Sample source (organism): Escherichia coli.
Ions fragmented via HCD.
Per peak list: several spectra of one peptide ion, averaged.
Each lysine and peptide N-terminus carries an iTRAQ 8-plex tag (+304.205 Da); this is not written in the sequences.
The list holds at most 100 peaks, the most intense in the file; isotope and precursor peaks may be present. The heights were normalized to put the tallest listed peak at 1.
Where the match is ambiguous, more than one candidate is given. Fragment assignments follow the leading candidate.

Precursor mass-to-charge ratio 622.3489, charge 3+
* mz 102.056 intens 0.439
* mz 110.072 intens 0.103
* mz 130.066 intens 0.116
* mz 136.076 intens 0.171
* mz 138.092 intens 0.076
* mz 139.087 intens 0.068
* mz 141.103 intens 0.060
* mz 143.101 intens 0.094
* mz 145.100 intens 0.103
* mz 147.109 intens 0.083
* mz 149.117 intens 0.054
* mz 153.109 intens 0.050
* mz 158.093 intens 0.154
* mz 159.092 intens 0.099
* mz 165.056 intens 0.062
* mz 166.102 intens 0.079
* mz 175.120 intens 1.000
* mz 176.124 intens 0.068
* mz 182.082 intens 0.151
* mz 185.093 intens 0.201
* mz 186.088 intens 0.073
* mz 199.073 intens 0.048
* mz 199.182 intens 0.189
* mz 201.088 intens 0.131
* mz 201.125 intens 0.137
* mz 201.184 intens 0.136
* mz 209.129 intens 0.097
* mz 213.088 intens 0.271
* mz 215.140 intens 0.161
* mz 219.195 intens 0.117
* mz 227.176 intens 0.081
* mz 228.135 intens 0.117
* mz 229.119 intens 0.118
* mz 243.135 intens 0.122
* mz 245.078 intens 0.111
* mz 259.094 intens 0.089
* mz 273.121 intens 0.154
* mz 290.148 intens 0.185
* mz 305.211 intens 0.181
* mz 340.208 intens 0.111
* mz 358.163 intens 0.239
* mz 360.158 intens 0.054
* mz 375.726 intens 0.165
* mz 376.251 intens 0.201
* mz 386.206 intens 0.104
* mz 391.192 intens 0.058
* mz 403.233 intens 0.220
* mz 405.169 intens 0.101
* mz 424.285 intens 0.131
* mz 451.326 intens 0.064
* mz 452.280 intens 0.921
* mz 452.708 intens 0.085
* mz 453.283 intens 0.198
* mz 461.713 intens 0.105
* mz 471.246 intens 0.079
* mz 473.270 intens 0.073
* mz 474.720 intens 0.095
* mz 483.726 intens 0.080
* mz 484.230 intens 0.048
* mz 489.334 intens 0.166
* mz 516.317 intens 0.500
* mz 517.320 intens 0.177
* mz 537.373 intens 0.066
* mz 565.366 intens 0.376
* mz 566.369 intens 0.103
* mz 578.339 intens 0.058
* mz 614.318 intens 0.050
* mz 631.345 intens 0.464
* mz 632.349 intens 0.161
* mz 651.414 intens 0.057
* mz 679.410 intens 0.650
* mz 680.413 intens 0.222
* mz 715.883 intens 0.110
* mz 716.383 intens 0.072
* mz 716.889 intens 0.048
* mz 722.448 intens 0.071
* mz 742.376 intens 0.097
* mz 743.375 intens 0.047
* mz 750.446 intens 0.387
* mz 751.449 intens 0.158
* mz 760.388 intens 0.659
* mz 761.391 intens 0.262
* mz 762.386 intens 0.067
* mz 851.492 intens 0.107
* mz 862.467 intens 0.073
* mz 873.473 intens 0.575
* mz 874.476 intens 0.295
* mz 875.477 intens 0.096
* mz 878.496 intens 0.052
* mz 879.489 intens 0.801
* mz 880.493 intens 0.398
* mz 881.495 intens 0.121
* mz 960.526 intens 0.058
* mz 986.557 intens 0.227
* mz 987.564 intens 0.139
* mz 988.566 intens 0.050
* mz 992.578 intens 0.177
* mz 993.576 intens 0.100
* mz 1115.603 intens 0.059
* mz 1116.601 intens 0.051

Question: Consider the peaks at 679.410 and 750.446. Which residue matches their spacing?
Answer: Measured gap 71.036 versus residue mass 71.037: a match to alanine (A).

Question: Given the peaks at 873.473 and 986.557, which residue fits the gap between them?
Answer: Observed 113.084, residue mass 113.084, matched to leucine or isoleucine (L/I).

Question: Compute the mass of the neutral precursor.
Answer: Applying (m/z − 1.00728) × 3 yields 1864.025 Da.

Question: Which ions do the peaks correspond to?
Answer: 102.056: imm(E), 158.093: y1-NH3, 175.120: y1, 176.124: y1+i, 186.088: internal NA, 199.182: internal II-CO, 201.088: internal AE, 201.125: internal DI-CO, 215.140: internal EI-CO, 227.176: internal II, 228.135: internal LN, 229.119: internal DI, 243.135: internal EI, 245.078: internal ED, 273.121: y2-NH3, 290.148: y2, 305.211: intact tag, 358.163: internal IED, 386.206: y3-NH3, 403.233: y3, 424.285: a1, 452.280: b1, 453.283: b1+i, 471.246: internal IIED, 516.317: y4, 517.320: y4+i, 537.373: a2, 565.366: b2, 566.369: b2+i, 614.318: y5-NH3, 631.345: y5, 632.349: y5+i, 651.414: a3, 679.410: b3, 680.413: b3+i, 722.448: a4, 742.376: y6-H2O, 743.375: y6-H2O+i, 750.446: b4, 751.449: b4+i, 760.388: y6, 761.391: y6+i, 762.386: y6+2i, 851.492: a5, 862.467: b5-NH3, 873.473: y7, 874.476: y7+i, 875.477: y7+2i, 879.489: b5, 880.493: b5+i, 881.495: b5+2i, 986.557: y8, 987.564: y8+i, 988.566: y8+2i, 992.578: b6, 993.576: b6+i, 1115.603: y9, 1116.601: y9+i

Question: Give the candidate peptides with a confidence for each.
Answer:
* FLNAEIIEDILDR (0.99)